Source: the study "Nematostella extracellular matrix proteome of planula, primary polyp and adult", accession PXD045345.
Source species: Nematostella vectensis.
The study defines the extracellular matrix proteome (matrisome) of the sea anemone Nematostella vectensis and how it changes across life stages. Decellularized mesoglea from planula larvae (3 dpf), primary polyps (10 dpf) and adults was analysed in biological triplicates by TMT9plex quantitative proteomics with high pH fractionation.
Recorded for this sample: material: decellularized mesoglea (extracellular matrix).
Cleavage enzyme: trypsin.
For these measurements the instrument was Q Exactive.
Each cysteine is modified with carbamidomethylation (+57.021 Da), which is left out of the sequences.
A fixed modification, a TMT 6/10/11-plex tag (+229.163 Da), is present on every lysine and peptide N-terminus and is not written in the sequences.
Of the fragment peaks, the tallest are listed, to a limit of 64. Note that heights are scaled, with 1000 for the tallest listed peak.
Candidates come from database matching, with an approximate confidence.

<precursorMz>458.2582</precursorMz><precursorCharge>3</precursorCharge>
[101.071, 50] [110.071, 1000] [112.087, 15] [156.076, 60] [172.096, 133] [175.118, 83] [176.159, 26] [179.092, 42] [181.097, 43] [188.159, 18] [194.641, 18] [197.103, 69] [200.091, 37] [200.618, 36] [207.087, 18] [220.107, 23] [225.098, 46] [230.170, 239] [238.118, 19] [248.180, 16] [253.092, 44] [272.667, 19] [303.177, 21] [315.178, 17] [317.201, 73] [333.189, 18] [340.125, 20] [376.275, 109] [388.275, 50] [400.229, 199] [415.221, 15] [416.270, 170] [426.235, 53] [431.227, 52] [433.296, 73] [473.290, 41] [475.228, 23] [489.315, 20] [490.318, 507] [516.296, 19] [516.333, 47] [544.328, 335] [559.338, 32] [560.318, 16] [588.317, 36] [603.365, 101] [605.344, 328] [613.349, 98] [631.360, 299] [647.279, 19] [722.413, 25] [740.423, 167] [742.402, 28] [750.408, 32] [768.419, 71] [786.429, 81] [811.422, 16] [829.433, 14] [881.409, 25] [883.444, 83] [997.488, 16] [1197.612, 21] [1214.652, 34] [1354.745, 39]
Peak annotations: 376.275: y1 | 490.318: y2 | 605.344: y3 | 303.177: y3++ | 742.402: y4 | 829.433: y5 | 415.221: y5++ | 317.201: b1 | 416.270: b2 | 544.328: b3 | 631.360: b4 | 768.419: b5 | 883.444: b6 | 997.488: b7 | 473.290: y2-NH3 | 588.317: y3-NH3 | 811.422: y5-H2O | 613.349: b4-H2O | 750.408: b5-H2O | 388.275: a2 | 516.333: a3 | 603.365: a4 | 740.423: a5 | 197.103: internal SH-CO | 207.087: internal SH-H2O | 225.098: internal SH | 253.092: internal HN(+0.98) | 340.125: internal SHN(+0.98) | 101.071: imm. Q | 110.071: imm. H | 230.170: whole tag
Leading candidate: SVQSHN(+0.98)NK (high, 99%)
Modified residues: deamidation on N6
Theoretical neutral mass: 1371.7512 Da
Share of listed intensity explained: 75%
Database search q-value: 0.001
Taxon: Nematostella vectensis